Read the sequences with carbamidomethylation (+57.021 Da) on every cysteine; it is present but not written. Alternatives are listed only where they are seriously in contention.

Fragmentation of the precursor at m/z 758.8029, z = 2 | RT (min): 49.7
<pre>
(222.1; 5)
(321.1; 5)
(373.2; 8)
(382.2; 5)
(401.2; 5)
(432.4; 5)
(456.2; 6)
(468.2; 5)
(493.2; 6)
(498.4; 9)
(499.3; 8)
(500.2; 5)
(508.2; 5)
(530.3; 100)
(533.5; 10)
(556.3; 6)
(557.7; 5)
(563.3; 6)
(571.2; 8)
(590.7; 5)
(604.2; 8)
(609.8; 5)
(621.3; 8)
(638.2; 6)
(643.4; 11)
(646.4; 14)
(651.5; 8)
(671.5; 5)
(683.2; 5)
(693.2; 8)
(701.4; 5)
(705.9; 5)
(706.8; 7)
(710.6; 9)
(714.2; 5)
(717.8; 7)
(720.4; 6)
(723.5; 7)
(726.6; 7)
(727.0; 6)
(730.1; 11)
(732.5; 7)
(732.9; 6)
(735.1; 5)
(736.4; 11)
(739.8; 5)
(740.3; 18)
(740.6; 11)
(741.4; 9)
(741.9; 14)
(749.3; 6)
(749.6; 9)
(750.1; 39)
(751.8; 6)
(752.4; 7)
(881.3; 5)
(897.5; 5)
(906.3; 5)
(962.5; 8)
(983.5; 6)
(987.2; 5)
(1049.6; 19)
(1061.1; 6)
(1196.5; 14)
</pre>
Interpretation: CCM(+15.99)SDSNLTDLGK - 99%
Mods: oxidation on M3
Formula: C57H97N17O25S3
Monoisotopic mass: 1515.6004 Da
Explained intensity: 20%
Bonds covered: 6 of 12
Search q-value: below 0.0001
Source protein: phosphoenolpyruvate carboxylase (AB1Y20_013305, A0AB34IN59)
Location: 846-858
Organism: Prymnesium parvum
Fragment ions:
m/z 321.1: b2
m/z 432.4: y4
m/z 468.2: b3
m/z 533.5: y5
m/z 646.4: y6
m/z 750.1: precursor-H2O 2+
m/z 962.5: y9
m/z 1049.6: y10
m/z 1196.5: y11

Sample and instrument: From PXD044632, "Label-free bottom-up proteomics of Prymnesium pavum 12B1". The analysed material came from Prymnesium parvum. Protein digestion was performed with trypsin. Note that the data were acquired on Orbitrap Fusion with CID fragmentation. Expect fragment mass errors of up to 0.5 m/z.